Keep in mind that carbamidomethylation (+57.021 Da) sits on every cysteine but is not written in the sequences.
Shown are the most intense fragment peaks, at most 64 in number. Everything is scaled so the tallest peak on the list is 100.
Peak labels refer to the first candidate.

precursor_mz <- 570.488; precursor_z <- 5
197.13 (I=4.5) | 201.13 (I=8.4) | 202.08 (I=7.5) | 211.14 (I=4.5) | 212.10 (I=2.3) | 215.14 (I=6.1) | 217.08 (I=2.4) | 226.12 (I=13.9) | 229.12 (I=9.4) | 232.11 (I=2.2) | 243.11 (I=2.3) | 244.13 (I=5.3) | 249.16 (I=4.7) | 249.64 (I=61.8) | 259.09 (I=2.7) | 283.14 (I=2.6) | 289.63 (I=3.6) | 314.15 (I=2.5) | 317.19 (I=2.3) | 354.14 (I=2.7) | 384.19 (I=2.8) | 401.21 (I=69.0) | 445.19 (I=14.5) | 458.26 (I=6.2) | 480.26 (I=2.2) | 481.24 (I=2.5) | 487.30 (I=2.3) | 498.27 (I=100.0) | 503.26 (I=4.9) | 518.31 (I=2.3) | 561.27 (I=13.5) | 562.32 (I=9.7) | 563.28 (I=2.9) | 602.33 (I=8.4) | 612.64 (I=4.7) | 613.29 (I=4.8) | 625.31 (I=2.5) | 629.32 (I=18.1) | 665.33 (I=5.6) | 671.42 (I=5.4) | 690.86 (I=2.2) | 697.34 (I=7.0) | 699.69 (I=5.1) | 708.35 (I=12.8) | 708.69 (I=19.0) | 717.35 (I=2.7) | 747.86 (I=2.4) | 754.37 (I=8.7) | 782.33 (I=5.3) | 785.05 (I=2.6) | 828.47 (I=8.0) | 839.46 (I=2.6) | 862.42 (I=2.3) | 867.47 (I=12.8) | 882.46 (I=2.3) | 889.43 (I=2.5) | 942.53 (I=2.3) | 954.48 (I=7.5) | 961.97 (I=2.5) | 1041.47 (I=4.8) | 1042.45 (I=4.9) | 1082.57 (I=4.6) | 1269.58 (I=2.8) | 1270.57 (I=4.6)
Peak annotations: 401.21: y_3 +PER; 498.27: y_4 +P; 249.64: y_4^2; 613.29: y_5 +D; 201.13: b_2 +SL; 458.26: b_4 +KE; 629.32: b_6 +GN; 839.46: b_8 +PI; 954.48: b_9 +D; 1082.57: b_10 +K; 612.64: b_16^3; 665.33: b_18^3 +TG; 708.35: b_19^3 +E; 384.19: y_3-NH3; 480.26: y_4-H2O; 481.24: y_4-NH3; 211.14: internal PI; 212.10: internal NP; 229.12: internal ID; 244.13: internal DK; 708.69: b_19^3 isotope
Peptide: SLKEGNPIDKPIYNHETGELDPPER
Confidence: 99%
Next best: none in contention
Elemental formula: C124H194N34O43
Calculated monoisotopic mass: 2847.4039 Da
Intensity explained: 63%
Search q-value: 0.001
Measured neutral mass: 2847.404 Da
Order taken from the database: S1-L2, K3-E4, G5-N6, P7-I8, P11-E16, T17-G18, P23-R25

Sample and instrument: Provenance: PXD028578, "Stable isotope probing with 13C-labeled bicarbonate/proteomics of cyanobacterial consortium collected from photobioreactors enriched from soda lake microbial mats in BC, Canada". Stable isotope probing with 13C-bicarbonate combined with metaproteomics was used to follow carbon transfer from the cyanobacterium Candidatus Phormidium alkaliphilum to heterotrophic members of an alkaliphilic soda-lake consortium. Cultures from a stirred photobioreactor received 2% 13C bicarbonate under a 16:8 h light:dark cycle. Samples were taken initially and at the end of each day and night over two days. Recorded for this sample: organism: cyanobacterial consortium (Candidatus Phormidium alkaliphilum with heterotrophic bacteria); material: cell pellet; treatment: 13C-bicarbonate (2% 13C); setting: stirred photobioreactor, 16:8 h light:dark. The protease used was trypsin. Spectra were recorded on Q Exactive using HCD fragmentation.